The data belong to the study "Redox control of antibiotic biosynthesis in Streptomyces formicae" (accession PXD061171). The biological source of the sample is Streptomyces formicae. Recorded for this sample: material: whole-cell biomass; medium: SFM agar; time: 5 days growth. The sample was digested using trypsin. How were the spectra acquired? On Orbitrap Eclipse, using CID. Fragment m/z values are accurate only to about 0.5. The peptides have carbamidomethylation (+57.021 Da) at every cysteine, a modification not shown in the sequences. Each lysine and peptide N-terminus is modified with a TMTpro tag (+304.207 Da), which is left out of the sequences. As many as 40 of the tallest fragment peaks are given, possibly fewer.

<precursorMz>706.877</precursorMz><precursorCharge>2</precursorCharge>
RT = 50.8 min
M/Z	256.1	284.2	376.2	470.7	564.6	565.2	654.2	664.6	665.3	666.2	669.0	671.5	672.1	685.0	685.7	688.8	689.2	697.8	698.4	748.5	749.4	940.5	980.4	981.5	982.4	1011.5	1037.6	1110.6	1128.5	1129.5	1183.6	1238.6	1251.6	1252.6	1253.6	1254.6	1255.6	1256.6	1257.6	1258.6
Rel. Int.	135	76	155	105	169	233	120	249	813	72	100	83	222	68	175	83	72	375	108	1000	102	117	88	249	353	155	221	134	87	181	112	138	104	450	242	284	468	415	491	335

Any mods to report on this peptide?
Nope.

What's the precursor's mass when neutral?
Applying (m/z − 1.00728) × 2 yields 1411.739 Da.

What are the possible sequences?
ASSDFGAAVQR - 99%

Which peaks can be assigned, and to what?
y7	748.5
y10	1037.6
b1	376.2
b4	665.3
b7	940.5
b8	1011.5
b9	1110.6
b10	1238.6
prec-H2O²⁺	697.8
b4 M+1	666.2
y7 M+1	749.4